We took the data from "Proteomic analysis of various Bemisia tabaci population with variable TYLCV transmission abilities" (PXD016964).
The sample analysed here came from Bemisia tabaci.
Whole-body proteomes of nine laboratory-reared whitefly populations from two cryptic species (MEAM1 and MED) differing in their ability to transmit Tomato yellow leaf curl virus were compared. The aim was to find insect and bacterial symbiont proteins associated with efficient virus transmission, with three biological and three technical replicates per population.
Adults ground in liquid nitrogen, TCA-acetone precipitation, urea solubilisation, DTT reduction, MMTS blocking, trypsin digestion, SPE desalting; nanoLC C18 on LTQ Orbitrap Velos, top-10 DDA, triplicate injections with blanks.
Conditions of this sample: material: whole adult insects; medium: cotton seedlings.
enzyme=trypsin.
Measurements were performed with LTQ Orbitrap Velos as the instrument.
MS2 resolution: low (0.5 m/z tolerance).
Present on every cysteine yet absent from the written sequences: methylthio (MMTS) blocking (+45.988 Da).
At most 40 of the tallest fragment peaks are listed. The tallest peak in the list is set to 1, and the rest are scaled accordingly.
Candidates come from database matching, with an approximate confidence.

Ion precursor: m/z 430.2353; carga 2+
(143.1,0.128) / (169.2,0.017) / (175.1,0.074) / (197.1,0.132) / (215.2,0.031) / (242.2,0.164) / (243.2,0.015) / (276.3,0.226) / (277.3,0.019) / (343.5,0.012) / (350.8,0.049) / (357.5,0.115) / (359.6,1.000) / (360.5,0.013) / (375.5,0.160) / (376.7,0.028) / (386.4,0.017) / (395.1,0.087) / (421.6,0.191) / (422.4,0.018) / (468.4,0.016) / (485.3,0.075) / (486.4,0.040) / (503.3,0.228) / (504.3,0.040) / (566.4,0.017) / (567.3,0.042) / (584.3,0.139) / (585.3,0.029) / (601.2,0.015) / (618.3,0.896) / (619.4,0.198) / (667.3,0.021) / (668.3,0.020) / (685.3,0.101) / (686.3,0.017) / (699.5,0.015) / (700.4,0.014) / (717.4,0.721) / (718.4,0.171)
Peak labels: b2 143.1, y1 175.1, b3 242.2, y2 276.3, y6++ 359.6, y7++ 395.1, y4 503.3, y4 13C 504.3, b6-NH3 567.3, b6 584.3, b6 13C 585.3, y5 618.3, y5 13C 619.4, b7-H2O 667.3, b7 685.3, b7 13C 686.3, y6 717.4, y6 13C 718.4
First choice: AAVDQVTR
Posterior probability: 99%
Modifications: none
Precursor mass error: +0.1 ppm
Matched intensity: 81%
Cleavages seen: 6 of 7
From protein: Myosin heavy chain, muscle (BEMITA_LOCUS1370, A0A9P0A0Z4)
Protein's organism: Bemisia tabaci
Precursor neutral mass: 858.456 Da
Order taken from the database: Q5-V6